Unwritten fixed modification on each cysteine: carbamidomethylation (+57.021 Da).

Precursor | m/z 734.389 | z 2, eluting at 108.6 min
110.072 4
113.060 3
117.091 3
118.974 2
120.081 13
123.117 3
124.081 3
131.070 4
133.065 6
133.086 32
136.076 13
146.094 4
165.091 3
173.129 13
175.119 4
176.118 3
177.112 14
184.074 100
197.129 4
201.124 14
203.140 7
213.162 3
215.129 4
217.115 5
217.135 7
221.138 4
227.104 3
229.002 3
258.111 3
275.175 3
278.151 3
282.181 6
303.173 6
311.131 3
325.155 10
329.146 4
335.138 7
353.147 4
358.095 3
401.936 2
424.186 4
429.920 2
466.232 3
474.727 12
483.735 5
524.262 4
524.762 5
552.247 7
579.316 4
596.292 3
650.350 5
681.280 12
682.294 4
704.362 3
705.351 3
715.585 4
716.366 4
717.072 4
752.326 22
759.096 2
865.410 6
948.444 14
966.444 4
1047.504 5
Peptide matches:
- [+42.0106]-YFAQEALTVLSLA (confidence 90%)
Modifications: acetylation on the N-terminus; Cleavages seen: 8 of 12; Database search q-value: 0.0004; Source protein: Serine/threonine-protein phosphatase 2A 65 kDa regulatory subunit A alpha isoform (Ppp2r1a, Q76MZ3); Residues: 577-589; Protein's organism: Mus musculus
Peak identities: immonium F 120.081; immonium Y 136.076; y(2) 203.140; a(2) 325.155; AQE internal 329.146; b(2)-H2O 335.138; b(2) 353.147; b(3) 424.186; b(4) 552.247; b(5) 681.280; b(6) 752.326; b(7) 865.410; b(8)-H2O 948.444; b(8) 966.444; b(9)-H2O 1047.504

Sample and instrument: Taxon: Mus musculus. The sample: strain: C57BL/6; material: jejunum enterocytes. Protease for the digest: trypsin. Ions fragmented via HCD.